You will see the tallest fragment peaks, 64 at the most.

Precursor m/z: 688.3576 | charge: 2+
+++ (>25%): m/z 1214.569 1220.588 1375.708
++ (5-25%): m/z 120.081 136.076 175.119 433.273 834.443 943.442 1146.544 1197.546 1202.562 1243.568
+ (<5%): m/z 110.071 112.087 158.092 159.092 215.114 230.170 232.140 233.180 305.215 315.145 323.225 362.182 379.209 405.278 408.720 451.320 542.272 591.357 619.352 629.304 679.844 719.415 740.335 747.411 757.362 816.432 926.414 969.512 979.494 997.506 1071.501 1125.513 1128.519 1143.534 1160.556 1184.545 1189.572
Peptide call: (+304.21)-QWQSYFGR (0.99)
Formula: C58[13C]7H91N15[15N]2O16
Precursor mass error: +0.1 ppm
Share of listed intensity explained: 35%
Protein: Protein SCAI (Scai, A0A8I6GB80)
Observed mass: 1374.701 Da
Explained peaks: 112.087 [Imm-R-NH3], 120.081 [Imm-F], 136.076 [Imm-Y], 158.092 [y1-NH3], 159.092 [Imm-W], 175.119 [y1], 215.114 [y2-NH3], 232.140 [y2], 305.215 [intact tag], 362.182 [y3-NH3], 379.209 [y3], 405.278 [a1], 433.273 [b1], 542.272 [y4], 591.357 [a2], 619.352 [b2], 629.304 [y5], 679.844 [precursor-NH3++], 719.415 [a3], 740.335 [y6-NH3], 747.411 [b3], 757.362 [y6], 816.432 [b4-H2O], 834.443 [b4], 926.414 [y7-NH3], 943.442 [y7], 969.512 [a5], 979.494 [b5-H2O], 997.506 [b5], 1375.708 [precursor]

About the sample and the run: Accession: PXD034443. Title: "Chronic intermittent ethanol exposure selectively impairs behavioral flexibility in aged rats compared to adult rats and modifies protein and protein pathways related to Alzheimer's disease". Sample species: Rattus norvegicus. Sample conditions: material: hippocampus; time: young adult (8 weeks old at start); tmt mix: ethanol gavage and water gavage rats; fraction: 12. Enzyme used for proteolysis: trypsin. Recorded on Q Exactive HF.